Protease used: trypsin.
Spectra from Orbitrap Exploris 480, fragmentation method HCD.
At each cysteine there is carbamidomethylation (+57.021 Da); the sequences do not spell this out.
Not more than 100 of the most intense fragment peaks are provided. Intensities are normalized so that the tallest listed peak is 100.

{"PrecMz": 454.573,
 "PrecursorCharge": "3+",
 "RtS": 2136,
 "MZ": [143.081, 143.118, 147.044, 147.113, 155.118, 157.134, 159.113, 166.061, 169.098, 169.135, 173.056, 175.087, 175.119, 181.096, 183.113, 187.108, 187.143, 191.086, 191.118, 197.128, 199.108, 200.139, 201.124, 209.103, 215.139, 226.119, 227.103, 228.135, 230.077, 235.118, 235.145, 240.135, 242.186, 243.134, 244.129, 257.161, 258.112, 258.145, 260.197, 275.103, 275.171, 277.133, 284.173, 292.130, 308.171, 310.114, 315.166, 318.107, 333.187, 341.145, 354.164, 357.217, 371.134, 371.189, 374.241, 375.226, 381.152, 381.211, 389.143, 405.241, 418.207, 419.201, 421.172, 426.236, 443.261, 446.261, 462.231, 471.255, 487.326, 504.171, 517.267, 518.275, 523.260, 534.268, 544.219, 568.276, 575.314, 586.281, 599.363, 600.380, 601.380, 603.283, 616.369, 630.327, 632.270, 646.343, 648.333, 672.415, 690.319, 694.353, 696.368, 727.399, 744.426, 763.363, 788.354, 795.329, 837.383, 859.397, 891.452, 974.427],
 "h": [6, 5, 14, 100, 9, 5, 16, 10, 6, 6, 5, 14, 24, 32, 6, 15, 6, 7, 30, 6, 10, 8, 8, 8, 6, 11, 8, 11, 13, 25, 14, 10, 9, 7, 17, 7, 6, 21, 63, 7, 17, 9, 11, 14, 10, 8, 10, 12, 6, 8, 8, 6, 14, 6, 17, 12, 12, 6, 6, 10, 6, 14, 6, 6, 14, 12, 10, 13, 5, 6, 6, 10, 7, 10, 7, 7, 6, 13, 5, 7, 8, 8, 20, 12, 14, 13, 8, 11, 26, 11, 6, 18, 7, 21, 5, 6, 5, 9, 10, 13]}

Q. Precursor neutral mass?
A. Neutral mass: 1360.697 Da; formula: (m/z − 1.00728) × 3.

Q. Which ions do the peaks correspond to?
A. 147.113 = y1, 226.119 = b2-18, 227.103 = b2-17, 228.135 = int(GGI), 230.077 = int(DGG), 242.186 = y2-18, 244.129 = b2, 260.197 = y2, 341.145 = b4-17, 357.217 = y3-18, 375.226 = y3, 389.143 = int(DW(ox)A), 443.261 = a5, 446.261 = y4, 471.255 = b5, 504.171 = int(DW(ox)AD), 630.327 = y5-18, 648.333 = y5, 696.368 = b7-18, 763.363 = y6, 891.452 = y7

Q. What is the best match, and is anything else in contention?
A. KDGGIKDW(ox)ADLK
Confidence in the match: good

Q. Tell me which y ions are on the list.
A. y1, y2, y3, y4, y5, y6 and y7.

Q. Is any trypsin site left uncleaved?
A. The sequence shows 2: after K1 and K6.

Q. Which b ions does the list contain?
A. b2 and b5.